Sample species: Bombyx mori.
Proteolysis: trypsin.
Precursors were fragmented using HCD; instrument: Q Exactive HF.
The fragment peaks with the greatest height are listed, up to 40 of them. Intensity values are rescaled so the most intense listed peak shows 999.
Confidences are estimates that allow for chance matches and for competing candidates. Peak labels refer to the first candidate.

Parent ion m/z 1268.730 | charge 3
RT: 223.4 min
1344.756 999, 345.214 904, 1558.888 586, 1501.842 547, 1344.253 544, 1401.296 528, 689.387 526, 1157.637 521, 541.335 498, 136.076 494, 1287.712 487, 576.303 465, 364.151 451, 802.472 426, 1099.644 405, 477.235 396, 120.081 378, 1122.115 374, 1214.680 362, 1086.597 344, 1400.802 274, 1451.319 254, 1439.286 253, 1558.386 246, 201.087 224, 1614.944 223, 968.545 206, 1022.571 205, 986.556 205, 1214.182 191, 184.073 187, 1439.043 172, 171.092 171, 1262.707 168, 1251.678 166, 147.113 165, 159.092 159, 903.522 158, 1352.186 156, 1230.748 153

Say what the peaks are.
ion	m/z
y1 +K	147.113
y3 +PT	345.214
y5 +PV	541.335
y19 2+	1086.597
y20 2+ +A	1122.115
y21 2+ +A	1157.637
y22 2+ +L	1214.182
y23 2+ +F	1287.712
y24 2+ +L	1344.253
y25 2+ +I	1400.802
y26 2+ +T	1451.319
y27 2+ +T	1501.842
y28 2+ +L	1558.386
b2 +AE	201.087
b3 +Y	364.151
b4 +I	477.235
b5 +V	576.303
b6 +L	689.387
b7 +L	802.472
b8 +T	903.522
b9-H2O	986.556
b10-H2O	1099.644
precursor-H2O 3+	1262.707
immonium F	120.081
immonium Y	136.076
y22 2+ 13C	1214.680
y24 2+ 13C	1344.756
y25 2+ 13C	1401.296
y28 2+ 13C	1558.888

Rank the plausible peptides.
AEYIVLLTTILFLAAGVFYGLYFRTIQSVPVPTK [0.99]

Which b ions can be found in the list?
b2, b3, b4, b5, b6, b7 and b8.

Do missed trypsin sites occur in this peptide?
1 missed, following R24.

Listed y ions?
y1, y3, y5, y19, y20, y21, y22, y23, y24, y25, y26, y27 and y28.